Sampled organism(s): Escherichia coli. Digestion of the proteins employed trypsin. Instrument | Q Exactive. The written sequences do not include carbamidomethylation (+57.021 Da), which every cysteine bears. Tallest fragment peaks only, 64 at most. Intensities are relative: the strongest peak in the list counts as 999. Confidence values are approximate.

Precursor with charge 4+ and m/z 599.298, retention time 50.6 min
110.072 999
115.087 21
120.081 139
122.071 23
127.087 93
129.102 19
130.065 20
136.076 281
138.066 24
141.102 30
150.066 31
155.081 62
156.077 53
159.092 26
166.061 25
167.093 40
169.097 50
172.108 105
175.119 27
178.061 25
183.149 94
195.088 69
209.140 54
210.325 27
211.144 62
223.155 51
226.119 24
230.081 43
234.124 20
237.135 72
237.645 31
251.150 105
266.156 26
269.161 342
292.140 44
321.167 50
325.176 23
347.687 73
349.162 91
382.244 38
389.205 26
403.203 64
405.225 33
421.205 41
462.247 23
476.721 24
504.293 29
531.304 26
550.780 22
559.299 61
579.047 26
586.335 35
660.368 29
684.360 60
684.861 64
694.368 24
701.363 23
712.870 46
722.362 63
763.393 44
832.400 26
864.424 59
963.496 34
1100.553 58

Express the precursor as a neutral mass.
Neutral mass: 2393.163 Da; formula: (m/z − 1.00728) × 4.

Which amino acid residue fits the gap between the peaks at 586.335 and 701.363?
The difference is 115.028, which corresponds to aspartate (D), residue mass 115.027.

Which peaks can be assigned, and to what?
269.161 y2
382.244 y3
586.335 y5
701.363 y6
864.424 y7
963.496 y8
1100.553 y9
550.780 y9^2
684.360 y12^2
712.870 y13^2
763.393 y14^2
155.081 b2
349.162 b4
559.299 b6
722.362 b7
251.150 y2-18
476.721 b9-18^2
127.087 a2
321.167 a4
531.304 a6
694.368 a7
141.102 int PA-28
167.093 int GH-28
169.097 int PA
183.149 int PL-28
195.088 int GH
209.140 int VH-28
211.144 int PL
226.119 int GPA
237.135 int VH
292.140 int PGH
405.225 int GHPL
504.293 int PAVHV
110.072 Imm-H
120.081 Imm-F
136.076 Imm-Y
684.861 y12^2+i

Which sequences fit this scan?
GPGHPLYM(ox)TGPAVHVYDGFIHL
Confidence in the match: very high

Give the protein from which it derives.
Diaminopimelate epimerase (dapF, P0A6K2), residues 253 to 274.

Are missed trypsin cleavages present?
Missed cleavages: none.

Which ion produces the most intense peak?
Ion: Imm-H. m/z: 110.072. Corresponds to the immonium ion of histidine.